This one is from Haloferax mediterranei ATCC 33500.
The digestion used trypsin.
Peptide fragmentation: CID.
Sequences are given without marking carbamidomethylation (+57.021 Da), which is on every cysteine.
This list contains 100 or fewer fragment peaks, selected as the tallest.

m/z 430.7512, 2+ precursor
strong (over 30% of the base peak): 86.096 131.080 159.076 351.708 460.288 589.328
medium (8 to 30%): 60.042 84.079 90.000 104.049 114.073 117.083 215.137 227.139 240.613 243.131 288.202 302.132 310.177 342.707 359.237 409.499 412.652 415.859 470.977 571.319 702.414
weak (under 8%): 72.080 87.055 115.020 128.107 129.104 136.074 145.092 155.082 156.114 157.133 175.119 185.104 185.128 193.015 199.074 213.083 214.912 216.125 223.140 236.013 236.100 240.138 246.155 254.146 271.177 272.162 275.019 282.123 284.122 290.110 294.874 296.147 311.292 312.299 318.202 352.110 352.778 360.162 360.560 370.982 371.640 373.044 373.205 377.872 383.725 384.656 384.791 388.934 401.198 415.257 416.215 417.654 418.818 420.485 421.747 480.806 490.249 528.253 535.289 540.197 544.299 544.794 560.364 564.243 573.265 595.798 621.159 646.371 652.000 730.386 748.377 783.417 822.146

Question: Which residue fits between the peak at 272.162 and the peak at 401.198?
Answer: The gap is 129.036, which matches glutamate (E), residue mass 129.043.

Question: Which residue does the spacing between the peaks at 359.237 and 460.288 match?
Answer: A residue mass of 101.048, that of threonine (T), matches the observed gap of 101.051.

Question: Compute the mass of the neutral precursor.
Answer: Neutral mass: 859.488 Da; formula: (m/z − 1.00728) × 2.

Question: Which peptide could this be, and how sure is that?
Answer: SAIETAIR
Confidence in the match: highly likely

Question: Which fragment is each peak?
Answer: immonium L/I at 86.096, a2 at 131.080, y4 at 460.288, y5 at 589.328, b2 at 159.076, y6++ at 351.708, y6 at 702.414, y5-H2O at 571.319, y3 at 359.237, int(ETA) at 302.132, y2 at 288.202, y6-H2O++ at 342.707, y1 at 175.119, int(ETA-H2O) at 284.122, b3 at 272.162, parent-H2O++ at 421.747, y2-NH3 at 271.177, b4 at 401.198, int(AI-CO) at 157.133, b3-H2O at 254.146, int(AI) at 185.128, a4 at 373.205

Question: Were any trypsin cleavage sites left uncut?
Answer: No.

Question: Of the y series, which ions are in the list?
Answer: y1, y2, y3, y4, y5 and y6.

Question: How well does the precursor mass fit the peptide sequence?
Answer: Compared with the calculated m/z (430.7454), the error amounts to +13.4 ppm.

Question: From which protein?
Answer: DUF8130 domain-containing protein (HFX_0570, I3R235), residues 129 to 136.